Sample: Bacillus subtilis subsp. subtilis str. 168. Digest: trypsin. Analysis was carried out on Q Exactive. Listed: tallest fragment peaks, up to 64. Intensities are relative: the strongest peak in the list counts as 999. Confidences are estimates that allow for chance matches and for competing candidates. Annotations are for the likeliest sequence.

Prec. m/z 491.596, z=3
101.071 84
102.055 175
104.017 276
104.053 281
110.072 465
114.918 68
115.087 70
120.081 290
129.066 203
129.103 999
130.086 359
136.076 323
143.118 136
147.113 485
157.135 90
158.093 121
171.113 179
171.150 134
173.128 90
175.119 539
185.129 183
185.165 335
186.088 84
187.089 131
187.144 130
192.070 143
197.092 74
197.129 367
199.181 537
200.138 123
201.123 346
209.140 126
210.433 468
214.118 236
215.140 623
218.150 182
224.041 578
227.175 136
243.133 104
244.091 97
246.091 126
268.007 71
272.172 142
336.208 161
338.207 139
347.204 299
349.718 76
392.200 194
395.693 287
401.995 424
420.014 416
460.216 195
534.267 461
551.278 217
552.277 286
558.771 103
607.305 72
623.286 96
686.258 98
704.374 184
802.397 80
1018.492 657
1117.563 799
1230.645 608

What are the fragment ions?
102.055: a1+ | 158.093: y1-NH3+ | 175.119: y1+ | 215.140: a2+ | 243.133: b2+ | 338.207: b3-H2O+ | 347.204: y3+ | 395.693: y7++ | 460.216: y8++ | 1018.492: y9+ | 1117.563: y10+ | 1230.645: y11+

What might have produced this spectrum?
EIIVVEGRDDTAR, almost certain, 98%

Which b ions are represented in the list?
b2.

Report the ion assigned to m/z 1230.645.
Peak m/z 1230.645 -> y11+: the last 11 residues (IVVEGRDDTAR), charge 1+.

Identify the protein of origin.
Ribonuclease M5 (rnmV, P37547), residues 5 to 17.

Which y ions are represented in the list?
y1, y3, y7, y8, y9, y10 and y11.